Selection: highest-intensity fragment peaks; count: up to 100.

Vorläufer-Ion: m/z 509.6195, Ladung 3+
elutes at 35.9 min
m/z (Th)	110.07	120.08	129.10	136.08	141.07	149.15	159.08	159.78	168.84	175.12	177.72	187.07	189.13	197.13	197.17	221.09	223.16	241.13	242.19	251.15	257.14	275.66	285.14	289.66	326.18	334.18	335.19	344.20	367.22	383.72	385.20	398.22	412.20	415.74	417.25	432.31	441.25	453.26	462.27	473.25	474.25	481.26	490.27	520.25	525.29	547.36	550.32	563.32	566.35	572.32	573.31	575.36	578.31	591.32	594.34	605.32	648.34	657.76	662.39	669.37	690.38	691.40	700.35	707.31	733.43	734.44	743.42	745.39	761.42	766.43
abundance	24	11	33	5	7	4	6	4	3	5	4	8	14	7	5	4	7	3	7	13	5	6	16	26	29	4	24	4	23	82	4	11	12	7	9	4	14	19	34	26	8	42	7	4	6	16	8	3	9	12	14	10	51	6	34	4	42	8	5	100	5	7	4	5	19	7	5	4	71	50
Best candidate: ADLKYGLPPVFHIG (99%)
Modifications: none | Molecular formula: C74H111N17O18 | Monoisotopic mass: 1525.8293 Da | Intensity explained: 73% | Cleavages seen: 9 of 13 | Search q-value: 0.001 | Protein: Carbon monoxide dehydrogenase (SAMN02745219_00981, A0A1M6DNC7) | Location: 534-547 | Peptide ends: one end was not made by the enzyme | Order not fixed by the main ion series: A1-D2, L3-Y5, I13-G14
Marked peaks:
m/z 669.37: y6
m/z 383.72: y7^2+
m/z 761.42: b7
m/z 578.31: internal PPVFH
m/z 766.43: y7
m/z 481.26: internal PVFH
m/z 648.34: b6
m/z 462.27: internal LKYG
m/z 594.34: internal PVFHI
m/z 326.18: y3
m/z 473.25: y4
m/z 335.19: y6^2+
m/z 110.07: immonium H
m/z 733.43: a7
m/z 285.14: internal FH
m/z 189.13: y2
m/z 441.25: internal PPVF
m/z 573.31: b5-H2O
m/z 251.15: internal HI
m/z 572.32: y5
m/z 398.22: internal FHI
m/z 120.08: immonium F
m/z 187.07: b2
m/z 242.19: internal LK
m/z 197.13: internal PV
m/z 691.40: internal PPVFHI
m/z 223.16: internal HI-CO
m/z 159.08: a2
m/z 591.32: b5
m/z 743.42: b7-H2O
m/z 136.08: immonium Y
m/z 257.14: internal FH-CO
m/z 344.20: internal PVF
m/z 221.09: internal YG

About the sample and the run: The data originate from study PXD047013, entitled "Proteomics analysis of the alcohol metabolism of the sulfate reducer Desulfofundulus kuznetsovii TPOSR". The sample analysed here came from Desulfofundulus sp. TPOSR. The enzyme used for digestion was trypsin. Instrument = Orbitrap Exploris 480; fragmentation = HCD.